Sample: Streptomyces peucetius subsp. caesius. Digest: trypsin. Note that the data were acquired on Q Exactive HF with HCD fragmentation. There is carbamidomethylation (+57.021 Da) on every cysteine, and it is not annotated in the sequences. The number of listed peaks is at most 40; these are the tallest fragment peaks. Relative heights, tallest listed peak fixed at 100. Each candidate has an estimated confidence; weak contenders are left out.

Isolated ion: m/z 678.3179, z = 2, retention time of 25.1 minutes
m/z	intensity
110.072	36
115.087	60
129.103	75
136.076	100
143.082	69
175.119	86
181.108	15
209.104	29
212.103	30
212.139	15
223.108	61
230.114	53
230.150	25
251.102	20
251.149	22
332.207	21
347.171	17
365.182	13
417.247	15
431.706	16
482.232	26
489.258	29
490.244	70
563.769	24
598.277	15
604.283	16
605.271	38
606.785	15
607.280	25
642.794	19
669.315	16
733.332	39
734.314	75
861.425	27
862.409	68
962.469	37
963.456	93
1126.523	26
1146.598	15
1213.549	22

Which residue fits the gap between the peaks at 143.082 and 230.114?
Observed 87.032, residue mass 87.032, matched to serine (S).

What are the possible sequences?
AASYTKEDWQ[+0.9840]R
Chance of being right: 95%

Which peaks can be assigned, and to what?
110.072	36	?
115.087	60	a2
129.103	75	?
136.076	100	imm Y
143.082	69	b2
175.119	86	y1
181.108	15	?
209.104	29	?
212.103	30	b3-H2O
212.139	15	internal TK-H2O
223.108	61	internal SY-CO
230.114	53	b3
230.150	25	internal TK
251.102	20	internal SY
251.149	22	?
332.207	21	?
347.171	17	?
365.182	13	?
417.247	15	?
431.706	16	y6²⁺
482.232	26	y7²⁺
489.258	29	?
490.244	70	y3
563.769	24	y8²⁺
598.277	15	y9-H2O²⁺
604.283	16	?
605.271	38	y4
606.785	15	?
607.280	25	y9²⁺
642.794	19	y10²⁺
669.315	16	parent-H2O²⁺
733.332	39	?
734.314	75	y5
861.425	27	?
862.409	68	y6
962.469	37	?
963.456	93	y7
1126.523	26	y8
1146.598	15	?
1213.549	22	y9